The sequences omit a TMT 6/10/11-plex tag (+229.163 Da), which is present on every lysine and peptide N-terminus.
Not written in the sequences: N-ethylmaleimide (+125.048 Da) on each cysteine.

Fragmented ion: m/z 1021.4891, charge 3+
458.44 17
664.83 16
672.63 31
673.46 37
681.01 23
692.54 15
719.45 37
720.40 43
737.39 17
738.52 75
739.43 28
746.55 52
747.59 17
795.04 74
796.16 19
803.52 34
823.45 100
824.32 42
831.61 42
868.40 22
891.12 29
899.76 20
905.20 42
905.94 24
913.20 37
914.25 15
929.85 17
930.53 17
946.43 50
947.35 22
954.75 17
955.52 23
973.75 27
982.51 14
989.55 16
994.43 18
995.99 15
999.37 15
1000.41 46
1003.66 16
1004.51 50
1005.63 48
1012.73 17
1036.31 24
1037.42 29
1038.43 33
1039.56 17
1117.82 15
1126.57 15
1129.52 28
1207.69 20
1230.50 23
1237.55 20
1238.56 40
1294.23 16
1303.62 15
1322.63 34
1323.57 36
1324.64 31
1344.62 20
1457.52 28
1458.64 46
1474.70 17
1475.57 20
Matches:
* LDWSHNFTNMLGYTDPQFTELM[+15.9949]R isolated at M+1, probability 60%
* LDWSHNFTNMLGYTDP[+15.9949]Q[+0.9840]FTELMR, probability 20%
* LDWSHNFTNMLGYTDPQ[+0.9840]FTELM[+15.9949]R, probability 5%
Labelled peaks (best match):
* 1037.42 = y8
* 737.39 = y12 2+
* 458.44 = b2
* 868.40 = b5
* 982.51 = b6
* 1129.52 = b7
* 1230.50 = b8
* 1344.62 = b9
* 1475.57 = b10
* 738.52 = b10 2+
* 795.04 = b11 2+
* 823.45 = b12 2+
* 905.20 = b13 2+
* 955.52 = b14 2+

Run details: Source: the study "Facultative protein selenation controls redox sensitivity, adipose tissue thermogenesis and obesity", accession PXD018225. Taxon: Mus musculus. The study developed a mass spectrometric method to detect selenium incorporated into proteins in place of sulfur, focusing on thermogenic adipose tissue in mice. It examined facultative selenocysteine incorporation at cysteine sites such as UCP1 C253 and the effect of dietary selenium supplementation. The peptides result from digestion with trypsin. Instrument = LTQ Orbitrap Velos; fragmentation = CID. The fragment scans are low resolution (about ±0.5 m/z).